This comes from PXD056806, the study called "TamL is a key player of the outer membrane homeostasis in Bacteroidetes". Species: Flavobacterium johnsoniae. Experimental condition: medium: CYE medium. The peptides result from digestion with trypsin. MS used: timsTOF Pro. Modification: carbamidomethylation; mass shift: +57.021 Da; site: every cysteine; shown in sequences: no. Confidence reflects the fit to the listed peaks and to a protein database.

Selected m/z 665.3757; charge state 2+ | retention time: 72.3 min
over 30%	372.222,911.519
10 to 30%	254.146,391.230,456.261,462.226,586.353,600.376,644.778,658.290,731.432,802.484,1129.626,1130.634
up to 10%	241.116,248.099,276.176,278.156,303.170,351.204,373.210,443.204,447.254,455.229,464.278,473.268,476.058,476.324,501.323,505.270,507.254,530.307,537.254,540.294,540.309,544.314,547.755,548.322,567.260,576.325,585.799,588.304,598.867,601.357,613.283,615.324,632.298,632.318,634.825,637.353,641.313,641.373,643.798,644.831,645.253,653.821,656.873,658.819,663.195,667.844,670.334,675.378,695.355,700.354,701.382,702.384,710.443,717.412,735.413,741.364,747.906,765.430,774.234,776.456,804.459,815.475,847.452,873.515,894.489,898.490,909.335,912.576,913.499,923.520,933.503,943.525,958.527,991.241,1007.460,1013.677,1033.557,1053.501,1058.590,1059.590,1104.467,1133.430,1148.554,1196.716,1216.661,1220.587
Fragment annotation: 911.52 y8, 372.22 y3, 456.26 y8++, 254.15 b3-H2O, 1130.63 y10 isotope, 1129.63 y10, 586.35 y5, 1216.66 y11, 701.38 y6, 637.35 internal-PIDLTP, 473.27 y4, 958.53 b9, 656.87 precursor-NH3++, 1058.59 y9, 894.49 y8-NH3, 447.25 y8-H2O++
Best hit: ISAFPIDLTPQK
Match confidence: 99%
Modified residues: none | Formula: C62H100N14O18 | Calculated monoisotopic mass: 1328.7340 Da | Error: +2.1 ppm | Explained intensity: 34% | Cleavages seen: 8 of 11 | Protein match: Putative cysteine ligase BshC (bshC, A5F9Z4) | Position in protein: 409-420 | Measured neutral mass: 1328.737 Da